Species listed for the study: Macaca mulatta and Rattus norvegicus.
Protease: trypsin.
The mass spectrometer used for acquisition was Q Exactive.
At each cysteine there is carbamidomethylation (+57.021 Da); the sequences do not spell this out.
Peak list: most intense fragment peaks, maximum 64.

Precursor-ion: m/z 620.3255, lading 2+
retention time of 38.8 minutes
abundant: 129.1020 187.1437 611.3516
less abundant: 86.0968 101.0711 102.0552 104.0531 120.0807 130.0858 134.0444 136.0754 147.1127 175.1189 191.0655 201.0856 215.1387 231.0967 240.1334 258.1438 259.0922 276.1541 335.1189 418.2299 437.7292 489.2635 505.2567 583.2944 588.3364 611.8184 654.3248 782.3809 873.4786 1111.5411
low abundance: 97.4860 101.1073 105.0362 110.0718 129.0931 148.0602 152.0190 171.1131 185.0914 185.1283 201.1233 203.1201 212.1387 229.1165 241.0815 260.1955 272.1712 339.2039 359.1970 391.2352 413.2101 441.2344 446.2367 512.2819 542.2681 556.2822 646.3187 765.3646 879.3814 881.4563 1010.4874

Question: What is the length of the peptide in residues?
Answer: Residue count: 11.

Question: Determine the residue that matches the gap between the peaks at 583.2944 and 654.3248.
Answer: It works out to 71.0304, which fits alanine (A) (residue mass 71.0371).

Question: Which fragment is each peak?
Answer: Q immonium (101.07); a(1) (101.11); E immonium (102.06); H immonium (110.07); y(1) (175.12); b(2)-H2O (212.14); b(3) (359.20); b(8)++ (441.23); y(4) (446.24); y(10)++ (556.28); y(5) (583.29); precursor-NH3++ (611.82); y(6) (654.32); y(7)-NH3 (765.36); y(7) (782.38); b(8) (881.46); y(9) (1010.49); y(10) (1111.54)

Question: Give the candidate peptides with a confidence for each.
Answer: KTEVQAHSPSR
Est. probability: 0.99
Alternatives: nothing close

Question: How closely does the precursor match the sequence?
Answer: The calculated m/z equals 620.3257; accordingly, the error equals -0.2 ppm.